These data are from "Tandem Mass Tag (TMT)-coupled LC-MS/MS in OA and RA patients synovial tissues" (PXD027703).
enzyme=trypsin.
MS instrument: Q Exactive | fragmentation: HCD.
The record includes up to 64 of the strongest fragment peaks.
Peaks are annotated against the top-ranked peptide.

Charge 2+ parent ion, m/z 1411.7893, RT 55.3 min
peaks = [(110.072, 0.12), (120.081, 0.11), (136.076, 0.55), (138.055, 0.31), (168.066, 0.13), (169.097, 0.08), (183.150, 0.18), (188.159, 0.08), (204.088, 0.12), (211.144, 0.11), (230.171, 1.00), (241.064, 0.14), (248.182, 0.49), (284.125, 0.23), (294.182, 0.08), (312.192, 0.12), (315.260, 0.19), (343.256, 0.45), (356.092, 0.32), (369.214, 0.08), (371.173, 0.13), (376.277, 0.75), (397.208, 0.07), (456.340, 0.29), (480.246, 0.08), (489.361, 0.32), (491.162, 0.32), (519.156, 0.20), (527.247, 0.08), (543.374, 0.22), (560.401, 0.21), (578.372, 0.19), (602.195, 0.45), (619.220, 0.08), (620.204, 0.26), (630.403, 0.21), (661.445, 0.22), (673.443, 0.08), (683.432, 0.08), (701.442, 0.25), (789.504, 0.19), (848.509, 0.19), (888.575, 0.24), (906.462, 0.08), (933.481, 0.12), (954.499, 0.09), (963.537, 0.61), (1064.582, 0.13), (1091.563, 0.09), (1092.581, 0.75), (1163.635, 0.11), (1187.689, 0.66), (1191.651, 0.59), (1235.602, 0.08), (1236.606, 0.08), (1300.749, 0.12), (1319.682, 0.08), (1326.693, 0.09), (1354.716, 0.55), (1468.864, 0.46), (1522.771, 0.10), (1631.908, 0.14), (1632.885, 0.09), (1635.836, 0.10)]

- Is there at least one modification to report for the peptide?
  Yes, report a TMT 6/10/11-plex tag on the N-terminus and a TMT 6/10/11-plex tag on K22.

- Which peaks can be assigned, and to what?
  120.081 immonium F; 136.076 immonium Y; 169.097 int(PA); 183.150 int(LP-CO); 211.144 int(LP); 230.171 intact tag; 315.260 a1; 343.256 b1; 369.214 int(ALPS); 376.277 y1; 456.340 b2; 489.361 y2; 527.247 int(PSDVQ); 543.374 b3; 560.401 y3; 630.403 b4; 661.445 y4; 673.443 a5; 683.432 b5-H2O; 701.442 b5; 789.504 y5; 848.509 b6; 888.575 y6; 963.537 b7; 1064.582 a8; 1092.581 b8; 1187.689 y9; 1191.651 b9; 1354.716 b10; 1468.864 y12; 1631.908 y13

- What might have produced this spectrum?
  [TMT6plex]-LLSSAFDEVYPALPSDVQTAIK[TMT6plex], probability 0.99

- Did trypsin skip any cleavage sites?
  There are none.

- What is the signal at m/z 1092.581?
  The signal at m/z 1092.581 is annotated b8: the first 8 residues (LLSSAFDE), charge 1+.